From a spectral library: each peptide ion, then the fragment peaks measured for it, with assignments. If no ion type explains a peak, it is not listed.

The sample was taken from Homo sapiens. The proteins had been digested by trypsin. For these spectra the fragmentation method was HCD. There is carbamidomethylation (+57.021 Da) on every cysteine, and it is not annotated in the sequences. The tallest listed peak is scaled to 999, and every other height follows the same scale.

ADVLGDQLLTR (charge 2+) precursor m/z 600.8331
159.076 ; intensité 28 (a2)
175.119 ; intensité 52 (y1)
185.165 ; intensité 73 (int VL-CO)
187.071 ; intensité 71 (b2)
187.107 ; intensité 24 (int DV-CO)
213.159 ; intensité 25 (int VL)
215.103 ; intensité 11 (int DV)
244.093 ; intensité 10 (int DQ)
258.144 ; intensité 54 (a3)
276.166 ; intensité 61 (y2)
286.139 ; intensité 336 (b3)
301.112 ; intensité 10 (int GDQ)
371.228 ; intensité 11 (a4)
389.251 ; intensité 77 (y3)
399.225 ; intensité 22 (b4)
414.200 ; intensité 23 (int LGDQ)
458.264 ; intensité 42 (y8++)
502.333 ; intensité 48 (y4)
612.377 ; intensité 10 (y5-H2O)
613.371 ; intensité 25 (y5-NH3)
630.394 ; intensité 199 (y5)
745.422 ; intensité 126 (y6)
784.432 ; intensité 11 (y7-H2O)
785.412 ; intensité 23 (y7-NH3)
802.441 ; intensité 999 (y7)
915.525 ; intensité 455 (y8)
1014.593 ; intensité 48 (y9)
Match confidence: 0.99

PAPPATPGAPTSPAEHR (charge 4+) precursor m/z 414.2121
102.055 ; intensité 161 (Imm-E)
110.071 ; intensité 304 (Imm-H)
141.102 ; intensité 288 (a2)
169.096 ; intensité 432 (b2)
175.118 ; intensité 524 (y1)
226.118 ; intensité 457 (int PGA)
266.149 ; intensité 926 (b3)
268.128 ; intensité 216 (int PTS-H2O)
286.138 ; intensité 142 (int PTS)
305.157 ; intensité 746 (y5++)
312.177 ; intensité 461 (y2)
323.169 ; intensité 75 (int PGAP)
348.672 ; intensité 138 (y6++)
363.201 ; intensité 166 (b4)
367.196 ; intensité 390 (int PPAT)
373.855 ; intensité 225 (y11+++)
374.191 ; intensité 280 (y11+++ iso1)
434.240 ; intensité 543 (b5)
447.721 ; intensité 489 (y8++)
511.248 ; intensité 132 (int PGAPTS)
512.255 ; intensité 439 (y4)
517.273 ; intensité 238 (b6-H2O)
535.283 ; intensité 286 (b6)
560.281 ; intensité 276 (y11++)
609.306 ; intensité 999 (y5)
696.337 ; intensité 378 (y6)
797.387 ; intensité 329 (y7)
894.437 ; intensité 502 (y8)
Match confidence: 0.99

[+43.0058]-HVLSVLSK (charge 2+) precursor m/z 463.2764
72.082 ; intensité 304 (Imm-V)
84.081 ; intensité 464 (Imm-K-NH3)
86.097 ; intensité 901 (Imm-L/I)
101.108 ; intensité 80 (Imm-K)
110.072 ; intensité 999 (Imm-H)
129.102 ; intensité 672 (y1-H2O)
130.086 ; intensité 415 (y1-NH3)
147.113 ; intensité 569 (y1)
153.077 ; intensité 673 (a1)
159.113 ; intensité 44 (int SV-CO)
169.097 ; intensité 41 (int SV-H2O)
181.072 ; intensité 787 (b1)
185.164 ; intensité 33 (int VL-CO)
187.108 ; intensité 116 (int SV)
201.123 ; intensité 103 (int LS)
213.159 ; intensité 77 (int VL)
216.134 ; intensité 233 (y2-H2O)
217.118 ; intensité 43 (y2-NH3)
234.145 ; intensité 779 (y2)
252.146 ; intensité 38 (a2)
280.140 ; intensité 324 (b2)
282.181 ; intensité 261 (int VLS-H2O)
300.191 ; intensité 237 (int VLS)
329.217 ; intensité 45 (y3-H2O)
347.229 ; intensité 338 (y3)
393.224 ; intensité 73 (b3)
399.258 ; intensité 37 (int VLSV)
413.277 ; intensité 42 (int LSVL)
446.296 ; intensité 54 (y4)
454.762 ; intensité 58 (precursor-NH3++)
480.256 ; intensité 44 (b4)
533.330 ; intensité 237 (y5)
561.313 ; intensité 81 (b5-H2O)
628.401 ; intensité 32 (y6-H2O)
646.413 ; intensité 299 (y6)
745.481 ; intensité 127 (y7)
Match confidence: 0.99

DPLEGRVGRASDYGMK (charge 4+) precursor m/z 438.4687
102.055 ; intensité 67 (Imm-E)
104.053 ; intensité 147 (Imm-M)
129.102 ; intensité 446 (y1-H2O)
130.086 ; intensité 356 (y1-NH3)
136.075 ; intensité 206 (Imm-Y)
147.112 ; intensité 340 (y1)
185.091 ; intensité 323 (a2)
195.076 ; intensité 22 (b2-H2O)
213.085 ; intensité 90 (b2)
278.152 ; intensité 26 (y2)
335.172 ; intensité 30 (y3)
380.197 ; intensité 101 (b11+++)
409.711 ; intensité 715 (y15++++)
409.961 ; intensité 496 (y15++++ iso1)
432.885 ; intensité 412 (y12+++)
475.900 ; intensité 710 (y13+++)
480.226 ; intensité 94 (y4-H2O)
498.235 ; intensité 175 (y4)
513.595 ; intensité 999 (y14+++)
542.266 ; intensité 24 (y10++)
542.768 ; intensité 24 (y10++ iso1)
545.946 ; intensité 196 (y15+++)
569.797 ; intensité 125 (b11++)
Match confidence: 0.99